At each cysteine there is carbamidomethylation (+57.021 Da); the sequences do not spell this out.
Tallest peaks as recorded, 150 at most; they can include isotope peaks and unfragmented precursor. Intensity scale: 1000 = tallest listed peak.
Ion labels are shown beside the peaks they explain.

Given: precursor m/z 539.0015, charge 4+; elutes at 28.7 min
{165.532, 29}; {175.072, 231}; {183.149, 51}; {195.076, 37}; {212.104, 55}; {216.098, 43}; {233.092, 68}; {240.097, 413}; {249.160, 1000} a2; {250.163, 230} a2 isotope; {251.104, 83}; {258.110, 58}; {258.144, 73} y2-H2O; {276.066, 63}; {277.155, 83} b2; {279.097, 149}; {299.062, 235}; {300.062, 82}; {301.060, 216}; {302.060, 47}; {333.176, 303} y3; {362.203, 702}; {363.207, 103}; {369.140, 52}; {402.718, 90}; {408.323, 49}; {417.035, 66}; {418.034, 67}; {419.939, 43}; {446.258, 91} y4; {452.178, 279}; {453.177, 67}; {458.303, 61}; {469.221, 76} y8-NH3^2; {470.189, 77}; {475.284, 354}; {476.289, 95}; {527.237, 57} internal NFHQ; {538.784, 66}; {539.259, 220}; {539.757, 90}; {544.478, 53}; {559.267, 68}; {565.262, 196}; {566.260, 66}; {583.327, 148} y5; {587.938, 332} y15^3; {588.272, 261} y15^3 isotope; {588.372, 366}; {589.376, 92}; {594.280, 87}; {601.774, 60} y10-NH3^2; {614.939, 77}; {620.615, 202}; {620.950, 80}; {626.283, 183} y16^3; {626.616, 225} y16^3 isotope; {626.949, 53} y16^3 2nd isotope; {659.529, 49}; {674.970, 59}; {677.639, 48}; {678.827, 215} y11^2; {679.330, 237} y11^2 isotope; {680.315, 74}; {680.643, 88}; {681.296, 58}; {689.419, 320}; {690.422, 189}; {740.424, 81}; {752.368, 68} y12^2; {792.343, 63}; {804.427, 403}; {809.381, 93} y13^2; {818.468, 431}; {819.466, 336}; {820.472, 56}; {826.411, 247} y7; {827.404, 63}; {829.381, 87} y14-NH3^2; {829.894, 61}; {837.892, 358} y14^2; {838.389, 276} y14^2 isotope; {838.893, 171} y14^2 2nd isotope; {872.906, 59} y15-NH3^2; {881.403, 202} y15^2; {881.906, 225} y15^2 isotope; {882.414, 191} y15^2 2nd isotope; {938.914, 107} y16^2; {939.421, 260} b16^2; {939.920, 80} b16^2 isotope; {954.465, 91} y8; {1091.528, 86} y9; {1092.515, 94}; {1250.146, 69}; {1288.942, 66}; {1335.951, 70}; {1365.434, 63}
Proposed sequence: LYDSGNFHQHQNEHIGEK 99%
Calculated monoisotopic mass: 2151.9722 Da | Error: +2.2 ppm | Share of listed intensity explained: 43% | Bond coverage: 13 of 17 | Precursor neutral mass: 2151.977 Da | Residues whose order the peaks leave open: L1-Y2, H8-Q9, N12-E13, E17-K18

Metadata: The material is from Homo sapiens. Experimental condition: strain: U2OS; extract: His10-SUMO-2 conjugate purification (denaturing). enzyme=trypsin. How were the ions fragmented? By HCD.